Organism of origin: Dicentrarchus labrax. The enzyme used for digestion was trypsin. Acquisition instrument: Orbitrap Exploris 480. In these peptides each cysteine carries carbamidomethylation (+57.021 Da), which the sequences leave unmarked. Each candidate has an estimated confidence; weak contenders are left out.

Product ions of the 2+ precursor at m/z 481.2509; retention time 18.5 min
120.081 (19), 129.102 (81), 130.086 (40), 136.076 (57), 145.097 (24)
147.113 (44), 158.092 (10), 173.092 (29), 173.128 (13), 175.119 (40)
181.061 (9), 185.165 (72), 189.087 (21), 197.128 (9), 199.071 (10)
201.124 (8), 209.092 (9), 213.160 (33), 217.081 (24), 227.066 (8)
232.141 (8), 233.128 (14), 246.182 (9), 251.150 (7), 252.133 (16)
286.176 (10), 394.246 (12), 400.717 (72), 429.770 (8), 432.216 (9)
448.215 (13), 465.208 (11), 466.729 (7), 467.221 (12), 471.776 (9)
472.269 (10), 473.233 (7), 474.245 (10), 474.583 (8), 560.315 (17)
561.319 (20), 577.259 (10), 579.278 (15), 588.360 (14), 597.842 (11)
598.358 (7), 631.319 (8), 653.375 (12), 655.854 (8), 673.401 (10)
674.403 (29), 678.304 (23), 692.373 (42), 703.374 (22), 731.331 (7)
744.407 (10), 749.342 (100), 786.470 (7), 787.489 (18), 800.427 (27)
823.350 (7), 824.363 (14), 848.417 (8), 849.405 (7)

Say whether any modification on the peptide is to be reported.
None to report.

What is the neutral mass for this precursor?
Take the m/z, subtract 1.00728, multiply what remains by 2, and you get 960.487 Da.

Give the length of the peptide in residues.
The peptide has 9 residues.

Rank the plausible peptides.
LVATESEGR (prob. 0.99)

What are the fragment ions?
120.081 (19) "?", 129.102 (81) "?", 130.086 (40) "?", 136.076 (57) "?", 145.097 (24) "?"
147.113 (44) "?", 158.092 (10) "y(1)-17", 173.092 (29) "?", 173.128 (13) "?", 175.119 (40) "y(1)"
181.061 (9) "?", 185.165 (72) "a(2)", 189.087 (21) "?", 197.128 (9) "?", 199.071 (10) "?"
201.124 (8) "?", 209.092 (9) "?", 213.160 (33) "b(2)", 217.081 (24) "?", 227.066 (8) "?"
232.141 (8) "y(2)", 233.128 (14) "?", 246.182 (9) "?", 251.150 (7) "?", 252.133 (16) "?"
286.176 (10) "?", 394.246 (12) "?", 400.717 (72) "?", 429.770 (8) "?", 432.216 (9) "?"
448.215 (13) "y(4)", 465.208 (11) "?", 466.729 (7) "?", 467.221 (12) "?", 471.776 (9) "?"
472.269 (10) "?", 473.233 (7) "?", 474.245 (10) "?", 474.583 (8) "?", 560.315 (17) "?"
561.319 (20) "?", 577.259 (10) "y(5)", 579.278 (15) "?", 588.360 (14) "?", 597.842 (11) "?"
598.358 (7) "?", 631.319 (8) "?", 653.375 (12) "?", 655.854 (8) "?", 673.401 (10) "?"
674.403 (29) "?", 678.304 (23) "y(6)", 692.373 (42) "?", 703.374 (22) "?", 731.331 (7) "y(7)-18"
744.407 (10) "?", 749.342 (100) "y(7)", 786.470 (7) "?", 787.489 (18) "?", 800.427 (27) "?"
823.350 (7) "?", 824.363 (14) "?", 848.417 (8) "y(8)", 849.405 (7) "?"

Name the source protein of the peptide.
Vitellogenin domain-containing protein (pum2, A0A8C4GTF6), residues 693 to 701.

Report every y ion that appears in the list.
y1, y2, y4, y5, y6, y7 and y8.

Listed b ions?
b2.